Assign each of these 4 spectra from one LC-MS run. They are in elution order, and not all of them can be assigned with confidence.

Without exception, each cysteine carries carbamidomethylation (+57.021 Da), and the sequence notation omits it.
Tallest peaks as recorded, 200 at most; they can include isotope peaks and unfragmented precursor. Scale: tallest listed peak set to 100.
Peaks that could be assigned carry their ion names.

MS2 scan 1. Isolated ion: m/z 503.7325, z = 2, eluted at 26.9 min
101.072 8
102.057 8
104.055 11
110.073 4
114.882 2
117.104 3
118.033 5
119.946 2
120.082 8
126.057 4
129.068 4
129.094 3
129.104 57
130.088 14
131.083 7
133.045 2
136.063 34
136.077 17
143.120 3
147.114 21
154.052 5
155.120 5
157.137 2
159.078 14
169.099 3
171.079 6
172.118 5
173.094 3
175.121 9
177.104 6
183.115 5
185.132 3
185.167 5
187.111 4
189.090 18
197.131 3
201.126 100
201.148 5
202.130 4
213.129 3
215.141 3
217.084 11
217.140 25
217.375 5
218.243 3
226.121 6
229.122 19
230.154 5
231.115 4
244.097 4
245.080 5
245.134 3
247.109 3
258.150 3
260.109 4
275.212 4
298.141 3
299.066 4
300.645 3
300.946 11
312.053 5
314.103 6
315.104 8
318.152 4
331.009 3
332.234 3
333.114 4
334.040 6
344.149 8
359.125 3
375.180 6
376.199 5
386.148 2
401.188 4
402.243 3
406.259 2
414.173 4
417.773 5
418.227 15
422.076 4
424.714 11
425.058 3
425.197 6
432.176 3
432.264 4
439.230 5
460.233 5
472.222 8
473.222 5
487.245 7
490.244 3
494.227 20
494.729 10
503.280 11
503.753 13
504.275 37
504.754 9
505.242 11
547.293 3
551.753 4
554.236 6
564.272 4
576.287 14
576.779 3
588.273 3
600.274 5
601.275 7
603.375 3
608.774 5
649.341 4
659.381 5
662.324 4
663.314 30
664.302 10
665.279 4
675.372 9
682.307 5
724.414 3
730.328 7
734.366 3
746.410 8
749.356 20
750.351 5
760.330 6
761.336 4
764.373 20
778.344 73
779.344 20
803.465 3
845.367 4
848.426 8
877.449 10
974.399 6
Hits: none found

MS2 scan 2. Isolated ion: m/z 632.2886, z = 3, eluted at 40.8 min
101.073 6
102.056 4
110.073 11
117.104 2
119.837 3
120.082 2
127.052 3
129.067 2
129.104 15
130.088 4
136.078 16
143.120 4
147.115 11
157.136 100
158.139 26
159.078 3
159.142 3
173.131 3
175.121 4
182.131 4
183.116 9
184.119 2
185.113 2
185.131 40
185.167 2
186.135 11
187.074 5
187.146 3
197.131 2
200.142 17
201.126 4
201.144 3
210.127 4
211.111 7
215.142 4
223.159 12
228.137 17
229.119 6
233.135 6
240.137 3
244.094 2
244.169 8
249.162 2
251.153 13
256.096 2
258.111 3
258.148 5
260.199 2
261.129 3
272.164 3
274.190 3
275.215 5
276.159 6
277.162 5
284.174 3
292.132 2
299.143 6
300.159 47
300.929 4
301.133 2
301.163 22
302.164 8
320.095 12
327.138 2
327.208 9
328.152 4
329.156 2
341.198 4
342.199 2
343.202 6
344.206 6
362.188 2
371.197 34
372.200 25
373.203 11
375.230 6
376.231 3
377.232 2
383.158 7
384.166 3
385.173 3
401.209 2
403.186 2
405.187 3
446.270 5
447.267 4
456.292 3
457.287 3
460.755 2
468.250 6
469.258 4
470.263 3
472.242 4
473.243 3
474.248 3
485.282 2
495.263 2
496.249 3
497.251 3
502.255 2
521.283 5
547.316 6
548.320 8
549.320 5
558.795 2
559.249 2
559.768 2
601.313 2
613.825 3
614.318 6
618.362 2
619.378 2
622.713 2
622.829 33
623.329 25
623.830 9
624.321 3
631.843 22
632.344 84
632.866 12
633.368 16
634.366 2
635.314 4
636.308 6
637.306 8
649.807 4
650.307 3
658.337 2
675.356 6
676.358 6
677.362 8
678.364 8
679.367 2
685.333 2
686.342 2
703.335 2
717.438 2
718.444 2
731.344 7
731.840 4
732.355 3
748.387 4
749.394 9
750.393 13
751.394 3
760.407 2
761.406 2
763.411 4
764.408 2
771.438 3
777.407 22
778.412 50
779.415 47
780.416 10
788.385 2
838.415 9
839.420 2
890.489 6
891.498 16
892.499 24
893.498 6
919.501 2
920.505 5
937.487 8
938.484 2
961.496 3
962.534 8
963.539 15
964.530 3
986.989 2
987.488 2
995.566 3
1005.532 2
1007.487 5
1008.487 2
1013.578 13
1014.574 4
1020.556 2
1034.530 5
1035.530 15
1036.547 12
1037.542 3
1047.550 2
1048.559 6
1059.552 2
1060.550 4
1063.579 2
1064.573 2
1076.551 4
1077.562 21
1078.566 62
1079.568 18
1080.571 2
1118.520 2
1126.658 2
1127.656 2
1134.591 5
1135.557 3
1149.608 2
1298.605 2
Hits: none found

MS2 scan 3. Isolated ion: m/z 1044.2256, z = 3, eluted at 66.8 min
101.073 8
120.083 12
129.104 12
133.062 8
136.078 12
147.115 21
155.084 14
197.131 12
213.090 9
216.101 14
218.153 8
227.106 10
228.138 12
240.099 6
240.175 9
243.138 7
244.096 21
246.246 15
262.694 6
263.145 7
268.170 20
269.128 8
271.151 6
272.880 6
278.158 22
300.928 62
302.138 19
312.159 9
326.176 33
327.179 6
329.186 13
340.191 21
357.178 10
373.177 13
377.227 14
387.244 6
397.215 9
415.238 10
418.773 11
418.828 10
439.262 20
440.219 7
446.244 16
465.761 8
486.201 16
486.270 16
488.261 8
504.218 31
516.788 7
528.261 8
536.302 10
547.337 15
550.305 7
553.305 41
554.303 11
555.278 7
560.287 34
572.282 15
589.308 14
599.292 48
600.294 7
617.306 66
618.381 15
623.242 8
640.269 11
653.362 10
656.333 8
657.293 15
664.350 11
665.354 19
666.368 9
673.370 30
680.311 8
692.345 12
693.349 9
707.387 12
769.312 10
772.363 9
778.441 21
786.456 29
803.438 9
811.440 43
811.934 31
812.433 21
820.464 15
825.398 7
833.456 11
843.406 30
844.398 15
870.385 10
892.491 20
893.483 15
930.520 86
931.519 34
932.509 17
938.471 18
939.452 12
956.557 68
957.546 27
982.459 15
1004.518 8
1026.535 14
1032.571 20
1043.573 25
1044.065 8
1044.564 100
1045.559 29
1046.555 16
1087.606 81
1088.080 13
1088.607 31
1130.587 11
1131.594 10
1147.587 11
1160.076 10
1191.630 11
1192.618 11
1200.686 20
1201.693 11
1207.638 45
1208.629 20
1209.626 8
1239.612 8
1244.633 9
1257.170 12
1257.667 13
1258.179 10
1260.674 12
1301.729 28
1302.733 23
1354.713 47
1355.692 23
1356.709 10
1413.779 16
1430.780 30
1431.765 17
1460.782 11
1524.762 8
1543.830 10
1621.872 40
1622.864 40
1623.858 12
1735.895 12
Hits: none found

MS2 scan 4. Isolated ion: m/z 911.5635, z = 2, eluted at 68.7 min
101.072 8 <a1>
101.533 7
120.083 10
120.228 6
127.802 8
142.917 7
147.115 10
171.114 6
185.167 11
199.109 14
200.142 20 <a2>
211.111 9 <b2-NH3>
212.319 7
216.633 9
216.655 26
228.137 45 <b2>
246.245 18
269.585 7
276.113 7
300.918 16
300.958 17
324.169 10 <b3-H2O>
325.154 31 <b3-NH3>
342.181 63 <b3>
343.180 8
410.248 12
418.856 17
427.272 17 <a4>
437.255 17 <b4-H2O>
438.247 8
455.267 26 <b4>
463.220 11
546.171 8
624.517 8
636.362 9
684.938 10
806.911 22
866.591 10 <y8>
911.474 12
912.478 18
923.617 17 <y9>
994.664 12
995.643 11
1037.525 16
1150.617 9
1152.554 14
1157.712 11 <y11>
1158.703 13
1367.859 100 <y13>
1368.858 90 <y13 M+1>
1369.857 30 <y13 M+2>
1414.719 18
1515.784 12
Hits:
1. QVNIPIYAGPLALALIR - fairly confident, 90%
Formula: C86H144N22O21
Calculated mass: 1821.0876 Da
Protein: Ribonuclease J (rnj, A0AAW9K8Y8)
Species: Carnobacterium maltaromaticum

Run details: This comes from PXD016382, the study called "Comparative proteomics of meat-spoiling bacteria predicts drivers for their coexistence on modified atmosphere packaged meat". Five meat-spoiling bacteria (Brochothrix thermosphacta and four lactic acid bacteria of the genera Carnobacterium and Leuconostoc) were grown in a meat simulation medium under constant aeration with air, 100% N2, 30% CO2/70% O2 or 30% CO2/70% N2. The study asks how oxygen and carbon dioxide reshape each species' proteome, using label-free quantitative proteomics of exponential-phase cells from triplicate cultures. Cleavage enzyme: trypsin. The instrument in this experiment was Q Exactive HF-X; ions were fragmented by HCD.